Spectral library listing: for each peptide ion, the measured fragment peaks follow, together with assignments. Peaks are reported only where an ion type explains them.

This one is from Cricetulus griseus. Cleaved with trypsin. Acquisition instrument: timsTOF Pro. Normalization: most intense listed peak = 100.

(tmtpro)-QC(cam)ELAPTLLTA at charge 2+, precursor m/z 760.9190
433.274 = 8 = b1, 526.322 = 3 = internal-PTLLT, 565.309 = 3 = a2, 593.299 = 5 = b2, 615.367 = 3 = y6, 694.344 = 5 = a3, 722.344 = 61 = b3, 835.429 = 69 = b4
878.476 = 6 = a5, 906.468 = 100 = b5, 1086.561 = 5 = b7-18, 1104.570 = 9 = b7, 1217.649 = 4 = b8
Match probability: 0.99